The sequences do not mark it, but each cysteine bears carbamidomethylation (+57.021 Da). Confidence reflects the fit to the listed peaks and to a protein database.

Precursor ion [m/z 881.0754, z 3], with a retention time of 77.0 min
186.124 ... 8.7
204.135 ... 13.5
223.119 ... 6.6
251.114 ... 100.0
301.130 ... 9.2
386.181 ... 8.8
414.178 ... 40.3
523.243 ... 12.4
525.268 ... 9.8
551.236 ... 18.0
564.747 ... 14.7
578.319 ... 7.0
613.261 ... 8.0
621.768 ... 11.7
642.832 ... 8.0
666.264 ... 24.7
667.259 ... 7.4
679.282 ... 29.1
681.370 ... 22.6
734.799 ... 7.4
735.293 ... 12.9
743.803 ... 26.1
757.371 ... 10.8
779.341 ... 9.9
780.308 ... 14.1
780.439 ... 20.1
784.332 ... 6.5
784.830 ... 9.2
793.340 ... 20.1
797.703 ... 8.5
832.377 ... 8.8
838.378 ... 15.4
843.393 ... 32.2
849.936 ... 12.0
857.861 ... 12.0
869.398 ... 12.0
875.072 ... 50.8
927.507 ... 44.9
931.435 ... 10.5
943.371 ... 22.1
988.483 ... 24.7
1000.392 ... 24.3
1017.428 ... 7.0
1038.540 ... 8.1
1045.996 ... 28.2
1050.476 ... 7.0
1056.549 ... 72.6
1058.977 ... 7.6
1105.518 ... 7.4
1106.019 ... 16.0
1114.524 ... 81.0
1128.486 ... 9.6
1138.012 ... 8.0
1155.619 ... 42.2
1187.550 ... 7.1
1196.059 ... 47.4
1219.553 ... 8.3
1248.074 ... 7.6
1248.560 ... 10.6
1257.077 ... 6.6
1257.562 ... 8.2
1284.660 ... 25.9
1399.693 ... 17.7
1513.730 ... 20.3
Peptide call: [Acetyl]-AHYHDNYGKNDEVEFVRTGYGK
Reliability: firm
Also possible: none found
Modifications: acetylation on the N-terminus
Theoretical neutral mass: 2640.1993 Da
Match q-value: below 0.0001
Source protein: Uricase (Uox, P25688)
Peak annotations:
* 251.114 = b2
* 1114.524 = y19^2+
* 1056.549 = y9
* 875.072 = precursor-H2O^3+
* 1196.059 = y20^2+
* 927.507 = y8
* 1155.619 = y10
* 414.178 = b3
* 843.393 = y21^3+
* 679.282 = b11^2+
* 1045.996 = y18^2+
* 743.803 = b12^2+
* 1284.660 = y11
* 988.483 = y17^2+
* 666.264 = b5
* 1000.392 = b8
* 681.370 = y6
* 943.371 = b7
* 1513.730 = y13
* 793.340 = b13^2+
* 780.439 = y7
* 551.236 = b4
* 1399.693 = y12
* 1106.019 = y19-NH3^2+
* 564.747 = b9^2+
* 780.308 = b6
* 204.135 = y2
* 735.293 = b12-NH3^2+
* 523.243 = a4
* 849.936 = y15^2+
* 857.861 = b14^2+
* 621.768 = b10^2+
* 757.371 = y13^2+
* 525.268 = y5
* 1128.486 = b9
* 301.130 = internal-HY
* 784.830 = b13-NH3^2+
* 386.181 = a3
* 186.124 = y2-H2O
* 797.703 = y20^3+
* 1219.553 = b20^2+
* 1038.540 = y9-H2O
* 613.261 = b10-NH3^2+
* 1138.012 = b19^2+
* 642.832 = y11^2+
* 1058.977 = b17^2+
* 734.799 = b12-H2O^2+
* 1105.518 = y19-H2O^2+
* 1187.550 = y20-NH3^2+
* 1050.476 = b17-NH3^2+
* 578.319 = y10^2+
* 223.119 = a2
* 784.332 = b13-H2O^2+

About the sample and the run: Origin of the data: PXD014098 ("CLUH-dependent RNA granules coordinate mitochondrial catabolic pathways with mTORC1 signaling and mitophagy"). The sample was obtained from Mus musculus. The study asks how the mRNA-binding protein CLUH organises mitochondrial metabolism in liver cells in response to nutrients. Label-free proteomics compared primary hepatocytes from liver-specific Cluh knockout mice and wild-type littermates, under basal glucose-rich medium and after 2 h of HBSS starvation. Proteins extracted in 4% SDS, acetone precipitated, reduced/alkylated, LysC/trypsin digested, SDB-RPS StageTip desalted; Easy nLC 1000 with 50 cm C18 column, 240 min gradient, Q Exactive Plus DDA top10 HCD; MaxQuant LFQ. The sample: material: primary hepatocytes; genotype: liver-specific Cluh knockout. Proteolysis: trypsin. Fragmentation by HCD.